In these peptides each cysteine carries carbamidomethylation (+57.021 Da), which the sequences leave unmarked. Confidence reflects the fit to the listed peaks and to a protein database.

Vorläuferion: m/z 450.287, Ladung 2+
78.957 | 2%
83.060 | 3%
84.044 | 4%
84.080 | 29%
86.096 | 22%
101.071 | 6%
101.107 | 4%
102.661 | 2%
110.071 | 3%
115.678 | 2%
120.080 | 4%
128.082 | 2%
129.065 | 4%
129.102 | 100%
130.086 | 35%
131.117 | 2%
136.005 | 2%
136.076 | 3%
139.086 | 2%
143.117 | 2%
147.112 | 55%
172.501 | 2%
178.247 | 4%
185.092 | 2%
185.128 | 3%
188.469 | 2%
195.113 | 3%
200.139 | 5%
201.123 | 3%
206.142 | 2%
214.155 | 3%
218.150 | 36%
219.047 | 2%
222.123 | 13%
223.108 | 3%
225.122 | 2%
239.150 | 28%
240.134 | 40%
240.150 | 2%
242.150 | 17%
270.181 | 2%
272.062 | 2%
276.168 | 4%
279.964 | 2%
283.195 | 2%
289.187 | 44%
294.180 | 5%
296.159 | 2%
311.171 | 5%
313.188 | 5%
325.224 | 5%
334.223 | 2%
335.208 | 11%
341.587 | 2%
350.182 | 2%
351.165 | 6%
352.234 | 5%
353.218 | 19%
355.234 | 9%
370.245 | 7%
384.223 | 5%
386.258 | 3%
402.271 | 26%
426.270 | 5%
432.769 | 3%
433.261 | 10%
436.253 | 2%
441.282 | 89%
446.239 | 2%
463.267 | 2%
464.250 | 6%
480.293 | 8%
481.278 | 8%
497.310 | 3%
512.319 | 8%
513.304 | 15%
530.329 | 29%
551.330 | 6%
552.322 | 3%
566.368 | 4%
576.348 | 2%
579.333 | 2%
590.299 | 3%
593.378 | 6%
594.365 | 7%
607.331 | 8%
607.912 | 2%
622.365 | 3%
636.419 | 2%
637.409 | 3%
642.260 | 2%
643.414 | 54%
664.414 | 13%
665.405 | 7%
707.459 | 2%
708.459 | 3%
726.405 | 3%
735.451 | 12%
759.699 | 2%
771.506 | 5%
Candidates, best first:
  QKIQIAAK - 0.99
Calculated mass: 898.5600 Da | Share of listed intensity explained: 78%
Peaks accounted for: 147.112: y1, 218.150: y2, 289.187: y3, 402.271: y4, 530.329: y5, 643.414: y6, 771.506: y7, 386.258: y7^2+, 370.245: b3, 129.102: y1-H2O, 130.086: y1-NH3, 200.139: y2-H2O, 201.123: y2-NH3, 513.304: y5-NH3, 239.150: b2-H2O, 240.134: b2-NH3, 352.234: b3-H2O, 353.218: b3-NH3, 480.293: b4-H2O, 481.278: b4-NH3, 593.378: b5-H2O, 594.365: b5-NH3, 664.414: b6-H2O, 735.451: b7-H2O, 101.071: a1, 441.282: precursor-H2O^2+, 185.128: int(IA), 214.155: int(IQ-CO), 242.150: int(IQ), 313.188: int(QIA), 355.234: int(IQI), 384.223: int(QIAA), 426.270: int(IQIA), 84.044: imm. Q-NH3, 84.080: imm. K-NH3, 86.096: imm. L/I, 101.107: imm. K

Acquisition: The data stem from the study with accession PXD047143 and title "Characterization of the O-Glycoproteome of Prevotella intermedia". Derived from Prevotella intermedia ATCC 25611 = DSM 20706. Recorded for this sample: strain: ATCC 25611. Digestion was done with trypsin. Data were collected on Orbitrap Fusion Lumos.